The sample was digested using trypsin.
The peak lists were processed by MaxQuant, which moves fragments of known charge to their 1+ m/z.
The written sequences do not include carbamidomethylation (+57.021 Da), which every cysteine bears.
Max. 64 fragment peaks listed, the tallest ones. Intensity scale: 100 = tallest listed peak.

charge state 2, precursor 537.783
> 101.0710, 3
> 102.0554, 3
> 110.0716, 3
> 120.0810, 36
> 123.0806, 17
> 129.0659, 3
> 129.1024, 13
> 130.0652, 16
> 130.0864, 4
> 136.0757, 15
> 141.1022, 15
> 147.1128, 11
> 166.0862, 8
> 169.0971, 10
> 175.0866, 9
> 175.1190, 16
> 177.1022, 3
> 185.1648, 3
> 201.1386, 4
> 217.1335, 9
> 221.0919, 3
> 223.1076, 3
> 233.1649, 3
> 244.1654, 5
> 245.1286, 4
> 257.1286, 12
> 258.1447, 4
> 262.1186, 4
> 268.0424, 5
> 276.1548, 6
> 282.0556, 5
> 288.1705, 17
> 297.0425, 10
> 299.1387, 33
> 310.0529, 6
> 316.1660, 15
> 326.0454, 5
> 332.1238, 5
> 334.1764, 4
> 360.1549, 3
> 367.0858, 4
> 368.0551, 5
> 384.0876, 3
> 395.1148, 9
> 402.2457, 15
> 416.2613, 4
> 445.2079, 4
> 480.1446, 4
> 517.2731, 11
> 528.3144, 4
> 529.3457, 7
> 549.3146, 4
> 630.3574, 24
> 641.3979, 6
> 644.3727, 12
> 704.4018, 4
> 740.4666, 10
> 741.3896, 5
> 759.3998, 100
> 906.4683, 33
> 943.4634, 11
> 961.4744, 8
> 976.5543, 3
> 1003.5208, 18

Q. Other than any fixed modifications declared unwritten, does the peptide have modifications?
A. None to report.

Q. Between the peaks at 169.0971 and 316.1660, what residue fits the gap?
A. A residue mass of 147.0684, that of phenylalanine (F), matches the observed gap of 147.0689.

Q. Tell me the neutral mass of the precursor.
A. Neutral mass = 2 × (m/z − 1.00728) = 1073.551 Da.

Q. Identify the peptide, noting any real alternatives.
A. APFDDLIQR (prob. 99%)

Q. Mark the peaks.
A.
101.0710 → immonium Q
120.0810 → immonium F
141.1022 → a2
169.0971 → b2
175.1190 → y1
217.1335 → internal-PF-CO
245.1286 → internal-PF
288.1705 → a3
316.1660 → b3
360.1549 → internal-PFD
416.2613 → y3
529.3457 → y4
644.3727 → y5
741.3896 → y6-H2O
759.3998 → y6
906.4683 → y7
1003.5208 → y8

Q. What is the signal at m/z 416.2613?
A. The peak at m/z 416.2613 is y3: the last 3 residues (IQR), charge 1+.

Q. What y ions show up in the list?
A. y1, y3, y4, y5, y6, y7 and y8.

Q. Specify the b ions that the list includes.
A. b2 and b3.

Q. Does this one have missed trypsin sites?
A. It has none.